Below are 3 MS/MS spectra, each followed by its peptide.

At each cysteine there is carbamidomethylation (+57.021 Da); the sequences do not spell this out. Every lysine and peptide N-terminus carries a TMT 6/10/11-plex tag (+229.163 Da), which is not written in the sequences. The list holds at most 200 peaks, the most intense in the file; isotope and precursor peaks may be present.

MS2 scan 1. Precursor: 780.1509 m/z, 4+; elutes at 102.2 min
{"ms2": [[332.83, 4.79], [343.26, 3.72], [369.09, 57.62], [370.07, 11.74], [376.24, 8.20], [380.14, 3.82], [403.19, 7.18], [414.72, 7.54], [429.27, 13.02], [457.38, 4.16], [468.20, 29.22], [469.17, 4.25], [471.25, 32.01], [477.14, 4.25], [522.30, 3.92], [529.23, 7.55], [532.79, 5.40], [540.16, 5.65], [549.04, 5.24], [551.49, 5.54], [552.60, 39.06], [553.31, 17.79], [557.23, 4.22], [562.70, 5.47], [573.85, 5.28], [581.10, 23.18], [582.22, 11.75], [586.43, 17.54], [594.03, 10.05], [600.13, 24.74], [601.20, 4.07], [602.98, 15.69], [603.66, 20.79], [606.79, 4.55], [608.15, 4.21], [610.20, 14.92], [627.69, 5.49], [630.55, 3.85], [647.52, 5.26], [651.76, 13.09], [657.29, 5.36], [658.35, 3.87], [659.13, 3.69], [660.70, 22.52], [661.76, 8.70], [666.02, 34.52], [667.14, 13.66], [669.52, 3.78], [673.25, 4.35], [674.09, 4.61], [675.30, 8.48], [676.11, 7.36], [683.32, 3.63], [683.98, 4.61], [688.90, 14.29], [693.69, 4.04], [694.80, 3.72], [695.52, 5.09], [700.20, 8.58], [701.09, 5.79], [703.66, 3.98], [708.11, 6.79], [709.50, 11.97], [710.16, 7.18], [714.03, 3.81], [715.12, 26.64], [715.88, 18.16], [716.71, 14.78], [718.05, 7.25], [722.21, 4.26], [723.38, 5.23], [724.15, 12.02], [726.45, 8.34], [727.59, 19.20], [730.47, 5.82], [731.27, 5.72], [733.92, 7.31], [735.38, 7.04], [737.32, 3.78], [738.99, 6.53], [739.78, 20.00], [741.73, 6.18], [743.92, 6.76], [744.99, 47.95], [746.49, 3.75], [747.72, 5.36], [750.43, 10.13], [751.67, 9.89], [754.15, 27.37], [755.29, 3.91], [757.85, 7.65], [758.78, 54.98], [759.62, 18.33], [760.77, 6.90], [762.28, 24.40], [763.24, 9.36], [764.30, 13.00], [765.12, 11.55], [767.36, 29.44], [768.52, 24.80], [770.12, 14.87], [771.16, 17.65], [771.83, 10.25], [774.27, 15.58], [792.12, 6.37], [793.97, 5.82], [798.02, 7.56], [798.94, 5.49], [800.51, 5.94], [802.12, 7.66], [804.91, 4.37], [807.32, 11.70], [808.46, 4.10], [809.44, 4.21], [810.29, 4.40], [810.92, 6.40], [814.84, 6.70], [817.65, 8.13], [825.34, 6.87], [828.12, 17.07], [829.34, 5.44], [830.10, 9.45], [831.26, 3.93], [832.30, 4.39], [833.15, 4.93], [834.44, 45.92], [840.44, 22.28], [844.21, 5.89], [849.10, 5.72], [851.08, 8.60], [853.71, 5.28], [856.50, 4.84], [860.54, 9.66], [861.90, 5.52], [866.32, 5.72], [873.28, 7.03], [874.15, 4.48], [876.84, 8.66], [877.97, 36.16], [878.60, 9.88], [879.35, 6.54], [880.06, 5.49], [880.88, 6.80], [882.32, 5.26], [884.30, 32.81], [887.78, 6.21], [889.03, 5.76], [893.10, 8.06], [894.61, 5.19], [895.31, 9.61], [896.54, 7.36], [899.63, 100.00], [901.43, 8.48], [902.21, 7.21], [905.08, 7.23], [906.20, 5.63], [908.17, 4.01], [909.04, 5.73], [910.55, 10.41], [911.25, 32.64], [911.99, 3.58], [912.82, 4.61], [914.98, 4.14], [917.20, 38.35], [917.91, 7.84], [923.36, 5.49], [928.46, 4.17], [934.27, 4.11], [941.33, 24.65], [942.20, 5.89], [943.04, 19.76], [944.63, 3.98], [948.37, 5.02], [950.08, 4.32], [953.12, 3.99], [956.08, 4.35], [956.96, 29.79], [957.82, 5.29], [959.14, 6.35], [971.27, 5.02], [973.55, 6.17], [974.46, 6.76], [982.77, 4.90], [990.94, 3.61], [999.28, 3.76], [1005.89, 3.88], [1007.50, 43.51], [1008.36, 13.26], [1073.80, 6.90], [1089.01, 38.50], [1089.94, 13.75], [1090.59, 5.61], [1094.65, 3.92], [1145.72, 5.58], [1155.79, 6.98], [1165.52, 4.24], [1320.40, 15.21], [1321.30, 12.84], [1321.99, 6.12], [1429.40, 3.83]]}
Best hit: YFCQLYTDPPQESYTTITVLVPPR (strong)
Error: +0.4 ppm; Cleavages seen: 11 of 23; Source protein: Cell adhesion molecule 1 (Cadm1, Q8R5M8); Neutral mass: 3116.574 Da
Peak identities:
369.09 → y3
370.07 → y3 isotope
468.20 → y4
469.17 → y4 isotope
471.25 → b5++
540.16 → b2
581.10 → y5
582.22 → y5 isotope
700.20 → b3
828.12 → b4
851.08 → y15++
899.63 → y16++
941.33 → b5
942.20 → b5 isotope
956.96 → y17++
1007.50 → y18++
1089.01 → y19++
1320.40 → b8
1321.30 → b8 isotope

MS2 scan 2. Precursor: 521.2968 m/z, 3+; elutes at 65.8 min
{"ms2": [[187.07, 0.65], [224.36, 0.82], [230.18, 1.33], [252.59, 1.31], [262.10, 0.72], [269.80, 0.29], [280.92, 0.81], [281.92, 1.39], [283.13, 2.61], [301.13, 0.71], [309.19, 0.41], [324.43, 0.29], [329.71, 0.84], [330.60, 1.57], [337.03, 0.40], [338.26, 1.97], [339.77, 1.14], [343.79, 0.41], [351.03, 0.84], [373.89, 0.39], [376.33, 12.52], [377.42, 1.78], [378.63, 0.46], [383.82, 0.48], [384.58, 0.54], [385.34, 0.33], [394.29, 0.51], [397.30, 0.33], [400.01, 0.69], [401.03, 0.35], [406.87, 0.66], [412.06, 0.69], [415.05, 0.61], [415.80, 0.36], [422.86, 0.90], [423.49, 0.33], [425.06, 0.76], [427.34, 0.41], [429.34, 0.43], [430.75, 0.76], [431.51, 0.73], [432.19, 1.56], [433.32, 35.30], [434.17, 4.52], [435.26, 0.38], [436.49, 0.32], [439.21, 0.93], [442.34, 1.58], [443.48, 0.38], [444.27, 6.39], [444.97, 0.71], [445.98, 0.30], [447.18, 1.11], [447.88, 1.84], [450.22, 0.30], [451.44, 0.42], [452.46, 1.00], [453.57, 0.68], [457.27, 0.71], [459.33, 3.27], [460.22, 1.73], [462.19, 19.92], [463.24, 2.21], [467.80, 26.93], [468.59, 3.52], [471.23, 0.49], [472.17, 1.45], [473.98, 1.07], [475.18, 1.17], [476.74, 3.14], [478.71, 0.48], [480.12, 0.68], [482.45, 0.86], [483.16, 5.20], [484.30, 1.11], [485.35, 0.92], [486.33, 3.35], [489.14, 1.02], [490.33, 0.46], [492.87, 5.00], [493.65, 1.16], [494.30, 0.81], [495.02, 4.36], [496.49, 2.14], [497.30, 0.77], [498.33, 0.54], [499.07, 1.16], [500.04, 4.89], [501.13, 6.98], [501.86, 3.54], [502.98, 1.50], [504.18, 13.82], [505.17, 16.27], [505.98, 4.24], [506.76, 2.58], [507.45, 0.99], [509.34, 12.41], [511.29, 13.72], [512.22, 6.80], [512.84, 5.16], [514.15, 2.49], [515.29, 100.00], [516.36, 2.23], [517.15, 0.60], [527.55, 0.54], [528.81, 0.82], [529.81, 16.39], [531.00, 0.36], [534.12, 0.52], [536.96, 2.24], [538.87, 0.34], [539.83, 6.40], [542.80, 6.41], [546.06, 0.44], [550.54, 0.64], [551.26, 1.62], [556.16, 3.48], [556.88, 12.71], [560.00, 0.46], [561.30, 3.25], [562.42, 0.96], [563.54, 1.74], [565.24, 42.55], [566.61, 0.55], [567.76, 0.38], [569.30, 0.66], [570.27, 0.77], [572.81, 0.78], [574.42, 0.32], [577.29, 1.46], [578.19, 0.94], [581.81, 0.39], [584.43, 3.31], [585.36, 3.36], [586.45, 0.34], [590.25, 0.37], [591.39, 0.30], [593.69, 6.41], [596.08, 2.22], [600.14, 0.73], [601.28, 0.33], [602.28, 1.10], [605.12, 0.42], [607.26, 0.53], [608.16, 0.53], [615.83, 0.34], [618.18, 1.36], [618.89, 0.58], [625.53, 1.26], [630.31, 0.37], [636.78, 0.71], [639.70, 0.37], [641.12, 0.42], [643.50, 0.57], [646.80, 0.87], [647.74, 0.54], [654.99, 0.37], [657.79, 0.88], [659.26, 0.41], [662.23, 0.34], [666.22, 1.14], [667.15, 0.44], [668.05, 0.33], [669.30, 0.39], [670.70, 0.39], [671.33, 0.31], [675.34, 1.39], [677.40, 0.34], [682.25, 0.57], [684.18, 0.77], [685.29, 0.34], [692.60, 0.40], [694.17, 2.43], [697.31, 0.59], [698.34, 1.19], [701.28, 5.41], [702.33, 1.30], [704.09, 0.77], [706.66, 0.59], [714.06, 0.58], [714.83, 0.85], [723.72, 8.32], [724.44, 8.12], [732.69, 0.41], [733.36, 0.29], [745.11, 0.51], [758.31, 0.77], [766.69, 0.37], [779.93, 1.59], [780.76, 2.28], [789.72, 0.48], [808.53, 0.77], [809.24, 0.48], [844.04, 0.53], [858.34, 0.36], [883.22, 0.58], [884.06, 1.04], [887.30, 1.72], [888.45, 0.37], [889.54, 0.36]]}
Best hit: ICVVGENGAGK (very strong)
Error: -0.9 ppm; Cleavages seen: 6 of 10; Source protein: ATP-binding cassette sub-family F member 3 (Abcf3, Q8K268); Neutral mass: 1560.869 Da
Peak identities:
376.33 → y1
377.42 → y1 isotope
433.32 → y2
434.17 → y2 isotope
444.27 → b6++
504.18 → y3
515.29 → precursor-H2O+++
529.81 → b8++
561.30 → y4
562.42 → y4 isotope
565.24 → b9++
701.28 → b4
702.33 → b4 isotope

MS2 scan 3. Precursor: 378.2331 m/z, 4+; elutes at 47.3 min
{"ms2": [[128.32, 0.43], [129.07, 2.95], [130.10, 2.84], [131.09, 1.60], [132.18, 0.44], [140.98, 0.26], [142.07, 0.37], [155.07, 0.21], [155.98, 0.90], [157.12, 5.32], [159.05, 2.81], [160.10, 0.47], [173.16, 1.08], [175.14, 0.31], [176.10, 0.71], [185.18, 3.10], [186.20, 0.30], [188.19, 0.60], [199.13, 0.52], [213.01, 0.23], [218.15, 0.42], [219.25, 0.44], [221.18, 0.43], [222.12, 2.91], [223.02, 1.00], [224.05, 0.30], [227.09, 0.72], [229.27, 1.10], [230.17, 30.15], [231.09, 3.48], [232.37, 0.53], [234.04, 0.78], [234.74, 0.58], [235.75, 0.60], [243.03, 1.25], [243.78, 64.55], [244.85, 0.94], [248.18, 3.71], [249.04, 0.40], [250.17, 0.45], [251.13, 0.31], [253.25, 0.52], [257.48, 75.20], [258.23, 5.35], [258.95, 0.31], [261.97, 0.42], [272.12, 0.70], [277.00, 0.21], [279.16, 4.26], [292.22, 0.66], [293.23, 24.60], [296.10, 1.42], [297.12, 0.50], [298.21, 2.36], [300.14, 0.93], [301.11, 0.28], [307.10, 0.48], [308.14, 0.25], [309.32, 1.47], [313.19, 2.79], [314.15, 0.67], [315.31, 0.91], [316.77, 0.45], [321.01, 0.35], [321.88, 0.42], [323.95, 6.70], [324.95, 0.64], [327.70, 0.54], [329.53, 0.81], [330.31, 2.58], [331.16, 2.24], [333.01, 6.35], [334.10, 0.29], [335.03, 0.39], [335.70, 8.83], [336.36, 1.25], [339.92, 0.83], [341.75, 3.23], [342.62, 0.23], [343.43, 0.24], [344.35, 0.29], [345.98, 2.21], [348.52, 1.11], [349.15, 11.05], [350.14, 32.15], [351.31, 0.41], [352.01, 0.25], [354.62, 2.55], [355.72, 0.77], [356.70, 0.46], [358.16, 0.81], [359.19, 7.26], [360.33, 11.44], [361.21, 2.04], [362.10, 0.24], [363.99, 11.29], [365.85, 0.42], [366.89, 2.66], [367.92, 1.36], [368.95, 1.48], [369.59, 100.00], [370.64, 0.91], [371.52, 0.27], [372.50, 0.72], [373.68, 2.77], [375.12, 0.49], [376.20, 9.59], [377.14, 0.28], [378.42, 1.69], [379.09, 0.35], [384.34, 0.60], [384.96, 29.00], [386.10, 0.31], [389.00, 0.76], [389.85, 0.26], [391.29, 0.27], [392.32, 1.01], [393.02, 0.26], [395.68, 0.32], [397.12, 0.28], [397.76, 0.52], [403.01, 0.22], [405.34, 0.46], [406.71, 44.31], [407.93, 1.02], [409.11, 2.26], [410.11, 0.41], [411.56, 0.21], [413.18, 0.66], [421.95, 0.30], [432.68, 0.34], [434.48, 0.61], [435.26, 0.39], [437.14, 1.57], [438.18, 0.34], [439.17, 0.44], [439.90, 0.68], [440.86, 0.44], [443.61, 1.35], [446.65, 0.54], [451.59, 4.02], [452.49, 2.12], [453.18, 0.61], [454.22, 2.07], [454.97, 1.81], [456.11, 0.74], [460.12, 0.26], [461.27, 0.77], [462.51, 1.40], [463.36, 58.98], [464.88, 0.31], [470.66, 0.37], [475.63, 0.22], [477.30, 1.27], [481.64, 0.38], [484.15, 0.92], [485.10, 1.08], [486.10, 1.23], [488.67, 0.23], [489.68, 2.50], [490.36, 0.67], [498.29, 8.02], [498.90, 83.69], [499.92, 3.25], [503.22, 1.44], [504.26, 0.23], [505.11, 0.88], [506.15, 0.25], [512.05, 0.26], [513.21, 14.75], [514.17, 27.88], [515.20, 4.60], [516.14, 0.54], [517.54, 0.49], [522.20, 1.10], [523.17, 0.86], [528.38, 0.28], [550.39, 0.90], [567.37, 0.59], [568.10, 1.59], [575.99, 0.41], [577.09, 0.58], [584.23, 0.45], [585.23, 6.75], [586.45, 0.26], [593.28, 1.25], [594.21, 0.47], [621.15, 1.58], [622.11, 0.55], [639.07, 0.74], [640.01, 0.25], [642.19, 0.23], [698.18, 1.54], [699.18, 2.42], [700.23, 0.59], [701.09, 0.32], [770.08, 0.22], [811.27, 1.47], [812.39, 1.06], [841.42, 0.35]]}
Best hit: FHAILWHK (very strong)
Error: +0.7 ppm; Cleavages seen: 5 of 7; Source protein: Ras-specific guanine nucleotide-releasing factor RalGPS1 (Ralgps1, A2AR50); Neutral mass: 1508.903 Da
Peak identities:
159.05 → W immonium
257.48 → b2++ or y2++
293.23 → b3++
349.15 → a1
350.14 → b4++ or y3++
359.19 → y1-NH3
376.20 → y1
377.14 → y1 isotope
406.71 → y4++ or b5++
463.36 → y5++
498.90 → y6++
513.21 → y2
514.17 → b2
515.20 → b2 isotope
585.23 → b3
699.18 → y3
700.23 → y3 isotope

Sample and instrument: Organism(s): Mus musculus. Proteins were subjected to digestion with trypsin. Fragmentation technique: CID. The fragment scans are low resolution (about ±0.5 m/z).